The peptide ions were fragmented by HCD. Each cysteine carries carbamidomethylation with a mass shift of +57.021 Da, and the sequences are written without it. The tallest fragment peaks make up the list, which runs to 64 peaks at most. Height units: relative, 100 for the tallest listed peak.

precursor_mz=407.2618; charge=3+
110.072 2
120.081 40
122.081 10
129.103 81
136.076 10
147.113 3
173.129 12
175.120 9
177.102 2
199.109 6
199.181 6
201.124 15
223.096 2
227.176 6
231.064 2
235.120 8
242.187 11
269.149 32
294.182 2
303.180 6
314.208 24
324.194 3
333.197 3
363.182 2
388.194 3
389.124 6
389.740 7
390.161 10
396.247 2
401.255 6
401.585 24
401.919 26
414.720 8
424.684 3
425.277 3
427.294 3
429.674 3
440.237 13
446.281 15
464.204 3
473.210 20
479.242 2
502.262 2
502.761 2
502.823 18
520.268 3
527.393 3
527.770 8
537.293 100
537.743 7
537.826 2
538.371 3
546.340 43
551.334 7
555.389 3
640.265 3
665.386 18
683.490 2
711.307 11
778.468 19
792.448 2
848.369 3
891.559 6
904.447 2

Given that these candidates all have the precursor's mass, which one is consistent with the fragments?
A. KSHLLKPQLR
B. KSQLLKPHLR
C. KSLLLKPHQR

KSLLLKPHQR, choice C. Matches among the b and y ions: 4 for A, 3 for B and 15 for C.

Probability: 99%
Interpreted peaks: 110.072 (imm(H)), 173.129 (internal-SL-CO), 175.120 (y1), 199.109 (b2-NH3), 199.181 (internal-LL-CO), 201.124 (internal-SL), 227.176 (internal-LL), 235.120 (internal-PH), 242.187 (internal-LK), 269.149 (y4²⁺), 303.180 (y2), 314.208 (internal-SLL), 333.197 (y5²⁺), 363.182 (internal-PHQ), 389.740 (y6²⁺), 401.255 (p-H2O³⁺), 401.585 (p-NH3³⁺), 401.919 (p-NH3³⁺ M+1), 425.277 (b4-NH3), 427.294 (internal-SLLL), 440.237 (y3), 446.281 (y7²⁺), 502.823 (y8²⁺), 520.268 (y4-NH3), 527.393 (a5), 537.293 (y4), 537.826 (y9-NH3²⁺), 546.340 (y9²⁺), 555.389 (b5), 665.386 (y5), 683.490 (b6), 778.468 (y6), 891.559 (y7)